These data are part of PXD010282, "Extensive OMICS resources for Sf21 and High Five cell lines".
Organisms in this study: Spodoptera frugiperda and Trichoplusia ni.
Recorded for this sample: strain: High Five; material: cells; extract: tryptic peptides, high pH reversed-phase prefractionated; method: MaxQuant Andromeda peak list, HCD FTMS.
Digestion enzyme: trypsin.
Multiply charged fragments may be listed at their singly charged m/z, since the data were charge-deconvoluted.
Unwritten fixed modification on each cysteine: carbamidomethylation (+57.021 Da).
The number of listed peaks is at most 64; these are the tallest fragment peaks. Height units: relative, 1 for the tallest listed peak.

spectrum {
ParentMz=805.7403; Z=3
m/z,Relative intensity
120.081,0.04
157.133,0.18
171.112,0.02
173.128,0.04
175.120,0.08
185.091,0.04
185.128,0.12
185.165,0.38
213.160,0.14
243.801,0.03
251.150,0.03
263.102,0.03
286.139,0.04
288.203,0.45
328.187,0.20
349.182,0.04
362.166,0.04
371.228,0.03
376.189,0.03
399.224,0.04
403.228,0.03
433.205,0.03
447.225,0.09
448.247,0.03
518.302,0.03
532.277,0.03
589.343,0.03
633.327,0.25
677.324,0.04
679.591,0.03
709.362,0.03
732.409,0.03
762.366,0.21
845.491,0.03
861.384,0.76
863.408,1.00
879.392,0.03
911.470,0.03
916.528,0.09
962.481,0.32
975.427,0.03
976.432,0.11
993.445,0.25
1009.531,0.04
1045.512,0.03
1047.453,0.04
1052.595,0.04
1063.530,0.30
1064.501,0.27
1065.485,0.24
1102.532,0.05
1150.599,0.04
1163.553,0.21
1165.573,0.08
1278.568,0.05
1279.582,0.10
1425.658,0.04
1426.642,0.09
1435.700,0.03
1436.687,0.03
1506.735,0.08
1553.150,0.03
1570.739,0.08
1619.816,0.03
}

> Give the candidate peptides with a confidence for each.
1. VLDAPVHLASM[+15.9949]TTTVTETEDLR (prob. 99%)

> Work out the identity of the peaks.
157.133 int(LA-CO), 175.120 y1+, 185.128 int(LA), 185.165 a2+, 213.160 b2+, 251.150 int(HL), 288.203 y2+, 328.187 b3+, 371.228 a4+, 399.224 b4+, 403.228 y3+, 532.277 y4+, 633.327 y5+, 732.409 b7+, 762.366 y6+, 845.491 b8+, 863.408 y7+, 916.528 b9+, 962.481 y8+, 1045.512 y9-H2O+, 1063.530 y9+, 1064.501 b20++, 1150.599 b11+, 1435.700 y13-CH4SO+, 1506.735 y14-CH4SO+, 1570.739 y14+, 1619.816 y15-CH4SO+